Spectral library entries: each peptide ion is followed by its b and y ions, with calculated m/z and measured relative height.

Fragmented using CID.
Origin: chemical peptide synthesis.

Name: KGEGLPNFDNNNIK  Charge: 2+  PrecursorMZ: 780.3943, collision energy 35
260.197 4 y2
315.166 3 b3
372.188 1 b4
374.240 4 y3
422.222 2 b8²⁺
432.714 3 y7²⁺
485.272 40 b5
488.283 6 y4
536.757 2 b10²⁺
538.262 8 y9²⁺
582.325 4 b6
593.778 6 b11²⁺
594.804 3 y10²⁺
602.326 32 y5
650.799 6 b12²⁺
687.836 5 y12²⁺
696.367 4 b7
707.341 14 b13²⁺
716.347 15 y13²⁺
717.353 15 y6
843.436 18 b8
864.421 5 y7
958.463 32 b9
978.464 6 y8
1072.506 16 b10
1075.517 100 y9
1186.549 6 b11
1188.601 4 y10
1245.622 10 y11
1300.592 15 b12
1413.676 17 b13
1431.686 9 y13

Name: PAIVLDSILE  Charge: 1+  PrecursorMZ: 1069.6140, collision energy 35
381.250 10 b4
494.334 16 b5
609.361 74 b6
689.372 7 y6
696.393 31 b7
788.440 5 y7
809.477 74 b8
901.524 2 y8
922.561 100 b9

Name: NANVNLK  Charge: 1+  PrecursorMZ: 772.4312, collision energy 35
260.197 9 y2
300.130 12 b3
374.240 54 y3
399.199 37 b4
473.308 23 y4
513.242 39 b5
587.351 32 y5
626.326 100 b6
658.388 16 y6